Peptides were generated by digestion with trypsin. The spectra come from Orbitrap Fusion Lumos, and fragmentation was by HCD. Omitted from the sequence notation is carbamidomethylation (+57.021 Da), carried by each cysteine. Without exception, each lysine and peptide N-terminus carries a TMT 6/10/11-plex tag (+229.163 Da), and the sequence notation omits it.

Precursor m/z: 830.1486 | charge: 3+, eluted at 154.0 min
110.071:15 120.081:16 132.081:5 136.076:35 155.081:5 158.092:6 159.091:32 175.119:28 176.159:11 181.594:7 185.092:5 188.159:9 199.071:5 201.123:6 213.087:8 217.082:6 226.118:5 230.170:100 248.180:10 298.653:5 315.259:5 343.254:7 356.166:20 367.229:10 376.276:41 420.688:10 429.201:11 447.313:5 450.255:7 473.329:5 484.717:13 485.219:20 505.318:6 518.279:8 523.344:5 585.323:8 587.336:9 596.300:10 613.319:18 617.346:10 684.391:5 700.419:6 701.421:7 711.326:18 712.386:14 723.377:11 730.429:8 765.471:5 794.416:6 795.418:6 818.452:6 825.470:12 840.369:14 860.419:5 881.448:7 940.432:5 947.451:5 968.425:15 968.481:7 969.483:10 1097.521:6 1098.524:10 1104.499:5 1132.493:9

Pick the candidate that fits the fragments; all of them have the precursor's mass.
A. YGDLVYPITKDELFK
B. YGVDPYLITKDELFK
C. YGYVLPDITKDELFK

Option C, YGYVLPDITKDELFK. In terms of matched b and y ions, the counts are 4 for A, 4 for B and 7 for C.

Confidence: almost certain
Annotation: 120.081 immonium F; 136.076 immonium Y; 230.170 tag ion; 376.276 y1; 450.255 b2; 523.344 y2; 585.323 a3; 613.319 b3; 684.391 a4; 712.386 b4; 765.471 y4; 825.470 b5